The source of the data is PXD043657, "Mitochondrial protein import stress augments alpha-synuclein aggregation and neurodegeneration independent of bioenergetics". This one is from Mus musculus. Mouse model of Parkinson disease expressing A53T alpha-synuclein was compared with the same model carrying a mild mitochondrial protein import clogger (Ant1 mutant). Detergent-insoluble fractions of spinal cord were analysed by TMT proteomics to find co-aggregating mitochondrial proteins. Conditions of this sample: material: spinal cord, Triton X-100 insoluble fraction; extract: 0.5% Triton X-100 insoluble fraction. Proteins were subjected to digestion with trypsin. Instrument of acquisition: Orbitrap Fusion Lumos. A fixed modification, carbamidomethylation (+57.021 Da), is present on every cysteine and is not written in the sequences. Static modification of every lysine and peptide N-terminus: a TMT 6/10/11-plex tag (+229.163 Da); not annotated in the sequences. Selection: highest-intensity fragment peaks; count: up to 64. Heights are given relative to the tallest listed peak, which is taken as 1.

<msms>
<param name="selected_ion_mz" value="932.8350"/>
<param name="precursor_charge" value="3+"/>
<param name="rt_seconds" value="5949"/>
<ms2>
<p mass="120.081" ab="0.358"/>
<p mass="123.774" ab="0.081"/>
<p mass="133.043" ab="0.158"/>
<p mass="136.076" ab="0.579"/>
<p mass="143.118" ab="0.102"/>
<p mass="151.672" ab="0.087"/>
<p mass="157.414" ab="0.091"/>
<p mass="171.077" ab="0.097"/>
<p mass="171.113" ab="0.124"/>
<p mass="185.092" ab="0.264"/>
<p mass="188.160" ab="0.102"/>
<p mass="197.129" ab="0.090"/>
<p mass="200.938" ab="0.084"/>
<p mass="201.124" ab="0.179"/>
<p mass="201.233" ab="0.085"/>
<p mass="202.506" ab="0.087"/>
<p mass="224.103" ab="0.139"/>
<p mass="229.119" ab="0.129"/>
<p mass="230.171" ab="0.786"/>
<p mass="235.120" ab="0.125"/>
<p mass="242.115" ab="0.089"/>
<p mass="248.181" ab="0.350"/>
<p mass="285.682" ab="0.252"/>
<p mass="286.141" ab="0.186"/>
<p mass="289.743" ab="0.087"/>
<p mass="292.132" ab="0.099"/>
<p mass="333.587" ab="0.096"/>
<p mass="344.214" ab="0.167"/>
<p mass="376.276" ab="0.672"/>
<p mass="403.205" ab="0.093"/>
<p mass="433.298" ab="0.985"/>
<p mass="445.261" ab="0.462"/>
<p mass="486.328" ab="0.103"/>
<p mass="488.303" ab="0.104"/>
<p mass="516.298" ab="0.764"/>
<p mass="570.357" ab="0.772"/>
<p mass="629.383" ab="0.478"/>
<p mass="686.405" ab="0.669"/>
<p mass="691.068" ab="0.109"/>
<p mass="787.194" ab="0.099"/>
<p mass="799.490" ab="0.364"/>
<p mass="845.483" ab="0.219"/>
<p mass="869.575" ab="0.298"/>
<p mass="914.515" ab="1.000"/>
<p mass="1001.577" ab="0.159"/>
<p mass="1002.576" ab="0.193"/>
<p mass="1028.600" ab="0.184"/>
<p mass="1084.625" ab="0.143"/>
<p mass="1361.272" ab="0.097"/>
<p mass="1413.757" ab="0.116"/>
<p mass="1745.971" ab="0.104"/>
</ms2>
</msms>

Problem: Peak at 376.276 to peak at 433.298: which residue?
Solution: The match is glycine (G): gap 57.022, residue mass 57.021.

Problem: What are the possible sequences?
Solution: NTAIGIDLGTTYSCVGVFQHGK
Chance of being right: 99%
Lower-ranked matches: n/a

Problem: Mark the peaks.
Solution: b7 = 914.52; y2 = 433.30; whole tag = 230.17; y3 = 570.36; b3 = 516.30; y1 = 376.28; b5 = 686.41; imm(Y) = 136.08; b4 = 629.38; b2 = 445.26; b6 = 799.49; imm(F) = 120.08; y3++ = 285.68; y5 = 845.48; y7 M+1 = 1002.58; int. GID = 286.14; int. ID-CO = 201.12; b1 = 344.21; y7 = 1001.58; imm(C(cam)) = 133.04; b9 = 1084.63; int. ID = 229.12; int. IG = 171.11; a3 = 488.30; int. IG-CO = 143.12